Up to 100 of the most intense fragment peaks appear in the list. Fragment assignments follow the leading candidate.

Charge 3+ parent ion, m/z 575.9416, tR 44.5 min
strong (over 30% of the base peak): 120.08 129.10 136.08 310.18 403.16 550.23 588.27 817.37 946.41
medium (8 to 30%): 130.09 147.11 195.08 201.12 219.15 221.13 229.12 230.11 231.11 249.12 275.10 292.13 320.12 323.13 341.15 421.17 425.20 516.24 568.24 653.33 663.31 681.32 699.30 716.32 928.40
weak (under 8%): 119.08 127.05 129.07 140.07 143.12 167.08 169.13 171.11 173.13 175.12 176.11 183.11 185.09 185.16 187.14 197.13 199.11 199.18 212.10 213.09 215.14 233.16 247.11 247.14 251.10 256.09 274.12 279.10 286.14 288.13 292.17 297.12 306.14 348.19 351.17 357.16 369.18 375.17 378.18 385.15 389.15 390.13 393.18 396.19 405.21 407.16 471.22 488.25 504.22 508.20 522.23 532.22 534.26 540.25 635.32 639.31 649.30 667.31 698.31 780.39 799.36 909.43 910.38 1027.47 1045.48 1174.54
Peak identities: 120.08 (immonium F) | 310.18 (y2+) | 136.08 (immonium Y) | 588.27 (y4+) | 817.37 (y6+) | 129.10 (y1-H2O+) | 946.41 (y7+) | 147.11 (y1+) | 425.20 (y3+) | 230.11 (int(TQ)) | 928.40 (y7-H2O+) | 699.30 (y5-NH3+) | 421.17 (int(N[Deamidated]GFT)) | 249.12 (int(FT)) | 516.24 (b5-H2O+) | 130.09 (y1-NH3+) | 221.13 (int(FT-CO)) | 320.12 (int(N[Deamidated]GF)) | 716.32 (y5+) | 231.11 (int(FT-H2O)) | 681.32 (b6+) | 229.12 (b2+) | 292.13 (int(QY)) | 663.31 (b6-H2O+) | 201.12 (a2+) | 219.15 (int(FV-CO)) | 653.33 (a6+) | 375.17 (int(TQY-H2O)) | 279.10 (int(YD)) | 1045.48 (y8+) | 393.18 (int(TQY)) | 1027.47 (y8-H2O+) | 292.17 (y2-H2O+) | 698.31 (y5-H2O+) | 508.20 (int(TQYD)) | 247.14 (int(FV)) | 212.10 (int(TQ-H2O)) | 251.10 (int(YD-CO)) | 1174.54 (y9-H2O+) | 407.16 (int(QYD)) | 534.26 (b5+) | 378.18 (int(FTF-H2O)) | 286.14 (b3+) | 306.14 (int(GFT)) | 396.19 (int(FTF)) | 780.39 (b7+) | 348.19 (int(TFV)) | 288.13 (int(GFT-H2O)) | 909.43 (b8+) | 799.36 (y6-H2O+)
Putative IDs:
1) IN[Deamidated]GFTFVETQYDYK (confidence 0.98)
Precursor error: +5.6 ppm; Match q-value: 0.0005; Neutral mass: 1724.803 Da; Residues the ladder does not order: I1-N2, F4-T5

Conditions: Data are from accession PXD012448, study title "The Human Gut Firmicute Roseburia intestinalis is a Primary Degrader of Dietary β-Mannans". Organism(s): Roseburia intestinalis L1-82. Experimental condition: strain: L1-82; genome: PRJNA30005; medium: YCFA with 0.5% glucose; time: mid-exponential phase. The proteins were cleaved with trypsin. Mass spectrometer Q Exactive, fragmentation HCD.